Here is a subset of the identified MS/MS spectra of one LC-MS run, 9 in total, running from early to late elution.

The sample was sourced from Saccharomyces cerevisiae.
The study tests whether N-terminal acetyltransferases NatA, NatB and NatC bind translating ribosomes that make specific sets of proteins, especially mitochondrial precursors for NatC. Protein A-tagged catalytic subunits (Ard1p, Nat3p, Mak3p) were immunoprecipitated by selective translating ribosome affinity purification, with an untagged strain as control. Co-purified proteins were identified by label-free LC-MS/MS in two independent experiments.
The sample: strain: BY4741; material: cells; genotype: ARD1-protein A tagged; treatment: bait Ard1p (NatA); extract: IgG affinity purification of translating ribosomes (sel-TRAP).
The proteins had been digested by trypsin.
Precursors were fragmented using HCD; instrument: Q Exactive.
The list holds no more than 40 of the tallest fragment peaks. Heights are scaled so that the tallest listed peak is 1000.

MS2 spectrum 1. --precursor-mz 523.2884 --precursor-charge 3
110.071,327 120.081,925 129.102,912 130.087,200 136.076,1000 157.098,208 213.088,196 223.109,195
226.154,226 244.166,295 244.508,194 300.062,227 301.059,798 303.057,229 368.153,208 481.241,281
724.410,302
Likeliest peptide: KPSPSFSITEHIPK
Certainty: 0.90
Also possible: none close
Fragment ions:
110.071	imm(H)
120.081	imm(F)
129.102	y1-H2O
130.087	y1-NH3
157.098	b3++
226.154	b2
244.166	y2
481.241	internal-ITEH
724.410	y6

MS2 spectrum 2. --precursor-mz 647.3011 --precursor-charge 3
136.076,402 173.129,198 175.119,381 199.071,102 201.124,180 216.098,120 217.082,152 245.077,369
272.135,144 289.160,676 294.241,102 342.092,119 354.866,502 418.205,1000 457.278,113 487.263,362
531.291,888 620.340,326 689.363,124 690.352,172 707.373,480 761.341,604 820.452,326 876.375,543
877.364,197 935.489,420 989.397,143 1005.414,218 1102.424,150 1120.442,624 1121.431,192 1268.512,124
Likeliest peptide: KLSQYSIDEDDDIENR
Certainty: 0.99
Also possible: none close
Fragment ions:
136.076	imm(Y)
173.129	internal-LS-CO
175.119	y1
201.124	internal-LS
216.098	internal-SQ
217.082	internal-DE-CO
245.077	internal-DE
272.135	y2-NH3
289.160	y2
418.205	y3
457.278	b4
531.291	y4
620.340	b5
689.363	b6-H2O
690.352	b6-NH3
707.373	b6
761.341	y6
820.452	b7
876.375	y7
935.489	b8
1005.414	y8
1102.424	y9-H2O
1120.442	y9

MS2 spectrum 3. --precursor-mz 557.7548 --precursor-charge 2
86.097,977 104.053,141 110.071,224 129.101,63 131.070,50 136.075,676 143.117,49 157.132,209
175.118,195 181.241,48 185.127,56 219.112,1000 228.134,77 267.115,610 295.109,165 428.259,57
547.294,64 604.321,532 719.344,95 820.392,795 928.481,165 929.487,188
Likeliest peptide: YMTDGMLQR
Certainty: 0.99
Also possible: none close
Fragment ions:
86.097	imm(L/I)
104.053	imm(M)
136.075	imm(Y)
175.118	y1
267.115	a2
295.109	b2
547.294	y4
604.321	y5
719.344	y6
820.392	y7

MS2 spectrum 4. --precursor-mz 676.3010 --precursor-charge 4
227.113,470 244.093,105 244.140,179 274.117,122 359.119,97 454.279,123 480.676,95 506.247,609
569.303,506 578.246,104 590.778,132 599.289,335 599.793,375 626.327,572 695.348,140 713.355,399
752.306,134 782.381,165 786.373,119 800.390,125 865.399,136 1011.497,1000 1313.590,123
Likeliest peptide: SRPLDGSSTDNEMDWPQEHEMIK
Certainty: 0.90
Also possible: none close
Fragment ions:
227.113	b2-NH3
244.093	internal-NE
244.140	b2
359.119	internal-DNE
454.279	b4
506.247	y8++
569.303	b5
590.778	y9-NH3++
599.289	y9++
599.793	y9++ isotope
626.327	b6
695.348	b7-H2O
713.355	b7
752.306	internal-PQEHEM
782.381	b8-H2O
786.373	y6
800.390	b8
1011.497	y8

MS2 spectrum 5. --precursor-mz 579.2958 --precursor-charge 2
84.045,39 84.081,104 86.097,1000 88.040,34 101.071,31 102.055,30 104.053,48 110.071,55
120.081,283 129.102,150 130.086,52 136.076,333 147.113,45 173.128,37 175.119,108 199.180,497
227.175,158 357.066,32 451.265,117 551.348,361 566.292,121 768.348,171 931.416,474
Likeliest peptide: IIYSDDYLR
Certainty: 0.99
Also possible: none close
Fragment ions:
86.097	imm(L/I)
88.040	imm(D)
136.076	imm(Y)
175.119	y1
199.180	a2
227.175	b2
451.265	y3
566.292	y4
768.348	y6
931.416	y7

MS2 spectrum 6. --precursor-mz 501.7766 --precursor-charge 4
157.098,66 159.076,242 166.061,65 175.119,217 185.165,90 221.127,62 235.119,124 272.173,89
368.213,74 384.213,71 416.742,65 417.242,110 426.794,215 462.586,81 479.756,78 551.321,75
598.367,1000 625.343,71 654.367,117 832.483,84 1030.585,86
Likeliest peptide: TGVLTFHFAPTPHPINVR
Certainty: 0.90
Also possible: none close
Fragment ions:
157.098	internal-GV
159.076	b2
175.119	y1
235.119	internal-PH
368.213	y6++
416.742	y7++
462.586	y12+++
551.321	y10++
598.367	y5
832.483	y7
1030.585	y9

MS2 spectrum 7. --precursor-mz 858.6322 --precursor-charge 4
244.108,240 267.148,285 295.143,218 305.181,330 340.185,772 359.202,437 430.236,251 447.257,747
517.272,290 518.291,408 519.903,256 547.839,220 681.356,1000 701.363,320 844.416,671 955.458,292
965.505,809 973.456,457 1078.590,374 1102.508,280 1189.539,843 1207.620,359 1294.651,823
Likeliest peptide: GWTDKLPTNEDGTPLEPEMMSEEYYAAASAK
Certainty: 0.90
Also possible: none close
Fragment ions:
244.108	b2
305.181	y3
340.185	internal-PLE
430.236	y5-NH3
447.257	y5
518.291	y6
681.356	y7
701.363	b6
844.416	y8
955.458	y9-H2O
973.456	y9
1102.508	y10
1189.539	y11
Looks chimeric with: FFQSELSTFISAPSR, charge 2, m/z 858.93; its peaks: b2 295.143, y3 359.202, y5 517.272, y9 965.505, y10 1078.590

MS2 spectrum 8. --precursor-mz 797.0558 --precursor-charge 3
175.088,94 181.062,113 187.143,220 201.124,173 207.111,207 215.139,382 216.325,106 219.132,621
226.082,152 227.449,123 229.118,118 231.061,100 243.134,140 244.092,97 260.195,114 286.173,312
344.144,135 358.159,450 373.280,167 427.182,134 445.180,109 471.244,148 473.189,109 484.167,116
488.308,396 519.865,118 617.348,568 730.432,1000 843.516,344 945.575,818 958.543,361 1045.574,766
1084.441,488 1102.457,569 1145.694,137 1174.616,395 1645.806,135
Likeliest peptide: ENEEKLEDDLESDLLEDIIK
Certainty: 0.99
Also possible: none close
Fragment ions:
187.143	y3++
201.124	internal-DL-CO
215.139	internal-LE-CO
226.082	b2-H2O
229.118	internal-DL
231.061	internal-DD
243.134	internal-LE
244.092	b2
260.195	y2
344.144	internal-DDL
358.159	internal-LED
373.280	y3
471.244	internal-DLLE
473.189	internal-LEDD
484.167	b4-H2O
488.308	y4
617.348	y5
730.432	y6
843.516	y7
958.543	y8
1045.574	y9
1084.441	b9-H2O
1102.457	b9
1174.616	y10

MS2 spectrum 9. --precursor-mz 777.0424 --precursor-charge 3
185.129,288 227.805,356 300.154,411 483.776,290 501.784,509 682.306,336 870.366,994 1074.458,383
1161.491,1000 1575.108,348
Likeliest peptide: LADISAIEQNLSGFGMDFSGEK
Certainty: 0.90
Also possible: none close
Fragment ions:
185.129	b2
300.154	b3
682.306	y6
870.366	y8
1074.458	y10
1161.491	y11